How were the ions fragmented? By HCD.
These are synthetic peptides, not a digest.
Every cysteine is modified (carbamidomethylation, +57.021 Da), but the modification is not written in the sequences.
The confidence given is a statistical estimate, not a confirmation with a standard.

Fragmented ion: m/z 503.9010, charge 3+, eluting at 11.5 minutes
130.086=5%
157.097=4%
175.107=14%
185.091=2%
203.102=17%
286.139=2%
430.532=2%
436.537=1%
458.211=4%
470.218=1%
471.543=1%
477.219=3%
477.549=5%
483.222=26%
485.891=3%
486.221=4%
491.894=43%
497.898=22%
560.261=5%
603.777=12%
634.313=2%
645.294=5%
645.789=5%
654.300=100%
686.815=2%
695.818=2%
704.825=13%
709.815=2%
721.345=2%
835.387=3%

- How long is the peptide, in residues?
  Its length is 14 residues.

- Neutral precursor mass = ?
  Subtract 1.00728 from the m/z and multiply the result by 3: 1508.681 Da.

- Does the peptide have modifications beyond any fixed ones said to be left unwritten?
  No, none.

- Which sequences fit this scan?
  TTTSFHNSGNSQTK [high]

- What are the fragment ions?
  634.313 (y6) | 721.345 (y7) | 835.387 (y8) | 560.261 (y10++) | 603.777 (y11++) | 654.300 (y12++) | 436.537 (y12+++) | 704.825 (y13++) | 470.218 (y13+++) | 203.102 (b2) | 130.086 (y1-NH3) | 645.294 (y12-H2O++) | 645.789 (y12-NH3++) | 695.818 (y13-H2O++) | 185.091 (b2-H2O) | 286.139 (b3-H2O) | 175.107 (a2) | 497.898 (p-H2O+++)